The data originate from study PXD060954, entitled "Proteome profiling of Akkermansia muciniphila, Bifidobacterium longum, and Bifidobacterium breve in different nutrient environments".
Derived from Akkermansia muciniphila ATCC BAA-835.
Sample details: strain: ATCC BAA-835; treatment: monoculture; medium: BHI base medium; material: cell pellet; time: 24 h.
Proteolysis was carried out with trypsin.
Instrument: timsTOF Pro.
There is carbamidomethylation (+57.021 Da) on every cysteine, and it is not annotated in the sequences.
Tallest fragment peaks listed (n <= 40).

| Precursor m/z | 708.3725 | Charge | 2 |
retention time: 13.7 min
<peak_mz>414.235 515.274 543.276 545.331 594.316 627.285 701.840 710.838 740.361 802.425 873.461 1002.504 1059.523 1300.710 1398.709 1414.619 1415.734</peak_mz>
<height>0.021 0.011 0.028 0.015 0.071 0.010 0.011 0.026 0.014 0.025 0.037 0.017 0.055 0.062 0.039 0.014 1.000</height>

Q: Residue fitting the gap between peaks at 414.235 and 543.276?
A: With a residue mass of 129.043, glutamate (E) matches the gap of 129.041.

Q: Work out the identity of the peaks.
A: 1415.734 precursor, 594.316 y(12) 2+, 1300.710 y(13), 1059.523 y(11), 873.461 y(9), 543.276 b(5), 802.425 y(8), 414.235 b(4), 1002.504 y(10), 545.331 y(5)

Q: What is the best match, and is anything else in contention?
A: DLKGEAGAELIGDK
Probability: 99%

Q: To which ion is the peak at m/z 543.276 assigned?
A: The peak at m/z 543.276 is assigned to b(5), which represents the first 5 residues (DLKGE), charge 1+.

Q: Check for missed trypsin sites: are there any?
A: 1 missed: after K3.

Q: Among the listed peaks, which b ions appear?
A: b4 and b5.